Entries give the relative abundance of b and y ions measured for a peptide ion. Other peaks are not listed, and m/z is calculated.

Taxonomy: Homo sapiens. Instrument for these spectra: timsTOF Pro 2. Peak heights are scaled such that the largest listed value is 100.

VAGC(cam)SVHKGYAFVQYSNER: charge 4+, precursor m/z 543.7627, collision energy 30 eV
mz:304.162 int:21 <y2>, mz:334.654 int:15 <y5 2+>, mz:418.204 int:14 <y3>
mz:448.724 int:11 <b9 2+>, mz:475.197 int:29 <b5>, mz:505.237 int:100 <y4>
mz:521.751 int:14 <y8 2+>, mz:530.256 int:25 <b10 2+>, mz:565.774 int:8 <b11 2+>
mz:639.308 int:44 <b12 2+>, mz:668.300 int:38 <y5>, mz:711.324 int:4 <b7>
mz:796.358 int:15 <y6>, mz:839.419 int:10 <b8>, mz:895.427 int:9 <y7>
mz:896.441 int:3 <b9>, mz:999.462 int:14 <b18 2+>, mz:1059.504 int:10 <b10>
mz:1130.541 int:4 <b11>, mz:1277.609 int:17 <b12>

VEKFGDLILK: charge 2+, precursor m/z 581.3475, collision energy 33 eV
mz:229.118 int:29 <b2>, mz:260.197 int:43 <y2>, mz:357.213 int:22 <b3>
mz:373.281 int:65 <y3>, mz:486.365 int:60 <y4>, mz:504.282 int:54 <b4>
mz:561.303 int:12 <b5>, mz:601.392 int:46 <y5>, mz:658.413 int:100 <y6>
mz:676.330 int:11 <b6>, mz:789.414 int:100 <b7>, mz:805.482 int:59 <y7>
mz:902.498 int:36 <b8>, mz:933.577 int:52 <y8>, mz:1015.582 int:12 <b9>
mz:1062.619 int:24 <y9>

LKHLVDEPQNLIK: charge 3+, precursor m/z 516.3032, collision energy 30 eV
mz:296.202 int:69 <b5 2+>, mz:356.721 int:80 <y6 2+>, mz:373.281 int:85 <y3>
mz:379.245 int:41 <b3>, mz:418.237 int:61 <b7 2+>, mz:466.764 int:39 <b8 2+>
mz:487.324 int:74 <y4>, mz:492.329 int:74 <b4>, mz:591.398 int:77 <b5>
mz:615.382 int:43 <y5>, mz:706.425 int:36 <b6>, mz:712.435 int:100 <y6>
mz:835.467 int:16 <b7>, mz:1060.579 int:56 <b9>